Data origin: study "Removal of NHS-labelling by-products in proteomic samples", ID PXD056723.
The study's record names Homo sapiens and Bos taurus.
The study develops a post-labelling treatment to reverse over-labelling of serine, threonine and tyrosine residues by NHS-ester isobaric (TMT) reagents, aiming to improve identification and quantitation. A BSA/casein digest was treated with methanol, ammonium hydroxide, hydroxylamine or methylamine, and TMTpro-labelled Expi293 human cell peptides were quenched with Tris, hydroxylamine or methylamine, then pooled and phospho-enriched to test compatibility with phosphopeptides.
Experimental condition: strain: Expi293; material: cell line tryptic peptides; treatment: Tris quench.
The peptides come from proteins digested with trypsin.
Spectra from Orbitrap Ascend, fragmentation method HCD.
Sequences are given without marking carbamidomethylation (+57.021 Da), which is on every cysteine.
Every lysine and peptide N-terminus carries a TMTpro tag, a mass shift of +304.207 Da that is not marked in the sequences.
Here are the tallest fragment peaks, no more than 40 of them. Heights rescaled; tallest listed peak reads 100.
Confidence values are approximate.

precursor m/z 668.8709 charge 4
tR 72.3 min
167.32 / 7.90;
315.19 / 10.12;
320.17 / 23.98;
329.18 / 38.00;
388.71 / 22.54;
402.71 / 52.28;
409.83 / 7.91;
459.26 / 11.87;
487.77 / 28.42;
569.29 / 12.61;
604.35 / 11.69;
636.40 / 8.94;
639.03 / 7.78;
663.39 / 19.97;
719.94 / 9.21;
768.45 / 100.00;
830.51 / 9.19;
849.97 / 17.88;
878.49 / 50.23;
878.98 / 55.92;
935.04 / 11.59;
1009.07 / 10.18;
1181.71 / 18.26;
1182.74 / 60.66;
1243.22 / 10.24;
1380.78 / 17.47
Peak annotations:
y(8)^2+ 663.39
y(10)^2+ +PI 768.45
y(11)^2+ +Y 849.97
y(12)^2+ +G 878.49
y(13)^2+ +I 935.04
b(3)^2+ +HSQ 329.18
b(4)^2+ +F 402.71
b(5)^2+ +I 459.26
b(6)^2+ +G 487.77
y(7)-NH3^2+ 604.35
b(3)-H2O^2+ 320.17
Peptide call: HSQFIGYPITLFVEKER
Certainty: probable, 90%
Elemental formula: C113[13C]14H196N26[15N]4O32; Intensity explained: 58%; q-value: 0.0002; Precursor neutral mass: 2671.454 Da; Residues the ladder does not order: H1-Q3, P8-I9, T10-R17